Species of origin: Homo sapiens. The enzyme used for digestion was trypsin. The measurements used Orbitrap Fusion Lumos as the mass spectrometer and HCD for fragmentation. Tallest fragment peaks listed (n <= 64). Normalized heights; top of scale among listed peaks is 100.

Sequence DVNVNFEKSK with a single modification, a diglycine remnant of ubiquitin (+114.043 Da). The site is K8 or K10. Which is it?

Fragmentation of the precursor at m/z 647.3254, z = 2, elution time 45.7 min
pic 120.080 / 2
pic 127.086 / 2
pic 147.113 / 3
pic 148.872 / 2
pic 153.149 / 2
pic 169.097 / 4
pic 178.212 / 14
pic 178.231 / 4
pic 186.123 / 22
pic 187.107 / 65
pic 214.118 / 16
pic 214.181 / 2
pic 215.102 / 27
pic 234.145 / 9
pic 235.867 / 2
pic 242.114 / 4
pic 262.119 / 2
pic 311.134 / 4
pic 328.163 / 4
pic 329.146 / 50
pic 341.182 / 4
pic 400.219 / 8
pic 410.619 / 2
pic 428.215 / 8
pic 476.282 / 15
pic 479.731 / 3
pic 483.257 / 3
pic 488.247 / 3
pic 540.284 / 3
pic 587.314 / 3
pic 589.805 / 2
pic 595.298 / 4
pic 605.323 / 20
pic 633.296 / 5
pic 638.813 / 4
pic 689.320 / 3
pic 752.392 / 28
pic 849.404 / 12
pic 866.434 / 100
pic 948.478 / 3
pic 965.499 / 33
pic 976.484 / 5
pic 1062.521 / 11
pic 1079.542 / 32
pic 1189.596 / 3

Agreement with y1 at 147.113 and y2 at 234.145 is found for K8 but not for K10. The position is K8, as in DVNVNFEK[+114.0429]SK.

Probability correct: 0.99
Fragment assignments:
- 866.434: y6
- 187.107: a2
- 329.146: b3
- 965.499: y7
- 1079.542: y8
- 752.392: y5
- 215.102: b2
- 186.123: int(VN-CO)
- 605.323: y4
- 214.118: int(VN)
- 476.282: y3
- 849.404: y6-NH3
- 1062.521: y8-NH3
- 234.145: y2
- 428.215: b4
- 400.219: a4
- 633.296: int(NFEK[+114.0429])
- 311.134: b3-H2O
- 638.813: precursor-NH3(2+)
- 328.163: int(NVN)
- 540.284: y8(2+)
- 147.113: y1
- 483.257: y7(2+)
- 689.320: b6
- 587.314: y4-H2O
- 948.478: y7-NH3
- 589.805: y9(2+)
- 262.119: int(NF)
- 120.080: F immonium